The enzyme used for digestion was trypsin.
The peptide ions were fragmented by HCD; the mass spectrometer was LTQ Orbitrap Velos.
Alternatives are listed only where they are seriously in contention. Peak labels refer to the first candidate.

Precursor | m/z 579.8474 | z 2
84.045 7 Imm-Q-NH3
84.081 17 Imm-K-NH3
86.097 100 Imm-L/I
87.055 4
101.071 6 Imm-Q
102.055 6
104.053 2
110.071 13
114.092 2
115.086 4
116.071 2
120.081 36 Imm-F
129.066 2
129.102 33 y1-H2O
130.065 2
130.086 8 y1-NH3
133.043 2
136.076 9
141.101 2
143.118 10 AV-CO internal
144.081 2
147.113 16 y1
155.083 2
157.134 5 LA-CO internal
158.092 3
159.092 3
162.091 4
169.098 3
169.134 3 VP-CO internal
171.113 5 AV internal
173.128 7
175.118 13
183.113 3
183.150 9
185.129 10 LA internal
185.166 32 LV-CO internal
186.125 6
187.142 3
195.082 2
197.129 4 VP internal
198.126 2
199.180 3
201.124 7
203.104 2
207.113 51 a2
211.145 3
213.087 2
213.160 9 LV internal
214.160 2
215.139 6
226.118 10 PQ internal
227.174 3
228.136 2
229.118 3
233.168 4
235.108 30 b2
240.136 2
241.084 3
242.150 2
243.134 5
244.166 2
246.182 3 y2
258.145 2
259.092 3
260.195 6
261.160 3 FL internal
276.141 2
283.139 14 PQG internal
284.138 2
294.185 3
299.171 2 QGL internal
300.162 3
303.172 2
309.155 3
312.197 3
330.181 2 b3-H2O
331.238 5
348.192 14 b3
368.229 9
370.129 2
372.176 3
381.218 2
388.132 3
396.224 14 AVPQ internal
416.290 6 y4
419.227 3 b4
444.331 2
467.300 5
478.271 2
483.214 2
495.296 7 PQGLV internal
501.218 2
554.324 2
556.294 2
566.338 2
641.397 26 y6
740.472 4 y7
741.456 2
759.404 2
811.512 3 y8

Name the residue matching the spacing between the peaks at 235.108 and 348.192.
A difference of 113.084 is observed; it matches leucine or isoleucine (L/I), residue mass 113.084.

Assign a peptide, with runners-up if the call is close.
- SFLAVPQGLVK, 0.99

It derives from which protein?
Glomulin (Glmn, Q8BZM1), residues 359 to 369.

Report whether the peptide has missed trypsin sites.
The peptide contains none.

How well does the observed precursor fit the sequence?
That is an error of -0.5 ppm, since the calculated m/z is 579.8477.

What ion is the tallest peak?
The m/z 86.097 peak is Imm-L/I, meaning the immonium ion of leucine or isoleucine.